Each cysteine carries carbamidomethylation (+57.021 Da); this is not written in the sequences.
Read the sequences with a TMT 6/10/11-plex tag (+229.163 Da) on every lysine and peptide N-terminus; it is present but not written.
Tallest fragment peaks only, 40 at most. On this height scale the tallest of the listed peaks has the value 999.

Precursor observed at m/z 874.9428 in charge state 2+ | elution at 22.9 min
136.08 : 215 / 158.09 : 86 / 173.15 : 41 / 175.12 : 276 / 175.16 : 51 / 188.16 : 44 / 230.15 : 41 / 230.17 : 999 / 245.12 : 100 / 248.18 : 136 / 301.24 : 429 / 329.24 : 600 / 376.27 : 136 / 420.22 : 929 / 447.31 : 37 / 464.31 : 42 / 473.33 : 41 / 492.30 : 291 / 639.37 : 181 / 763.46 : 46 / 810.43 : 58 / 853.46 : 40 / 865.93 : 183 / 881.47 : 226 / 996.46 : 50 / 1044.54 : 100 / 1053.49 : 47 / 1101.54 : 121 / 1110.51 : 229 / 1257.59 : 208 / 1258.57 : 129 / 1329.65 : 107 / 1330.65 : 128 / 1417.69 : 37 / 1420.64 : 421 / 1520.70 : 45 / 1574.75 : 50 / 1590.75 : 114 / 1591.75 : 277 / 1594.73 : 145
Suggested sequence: VYFGGGAYGIDSASR (99%)
Mods: only the fixed ones
Elemental formula: C76[13C]4H118N19[15N]O24
Calculated monoisotopic mass: 1747.8732 Da
Precursor error: -1.3 ppm
Bond coverage: 11 of 14
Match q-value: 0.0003
Residues whose order the peaks leave open: I10-D11, S12-S14
Labelled peaks:
- imm(Y), 136.08
- y1-NH3, 158.09
- y1, 175.12
- cleaved tag, 230.17
- y2-NH3, 245.12
- a1, 301.24
- b1, 329.24
- y4, 420.22
- a2, 464.31
- b2, 492.30
- b3, 639.37
- b6, 810.43
- precursor-H2O^2, 865.93
- b7, 881.47
- y10, 996.46
- b8, 1044.54
- y11, 1053.49
- b9, 1101.54
- y12, 1110.51
- y13, 1257.59
- b11, 1329.65
- b11 13C, 1330.65
- y14, 1420.64
- b14, 1574.75

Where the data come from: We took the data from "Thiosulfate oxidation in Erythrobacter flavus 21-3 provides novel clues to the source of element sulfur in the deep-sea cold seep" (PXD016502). The sample was sourced from Qipengyuania flava. The sample: strain: 21-3; genome: CP032228; material: cells; genotype: wild type; medium: 2216E marine broth in artificial seawater. enzyme=trypsin. Run on Q Exactive Plus, fragmented with HCD.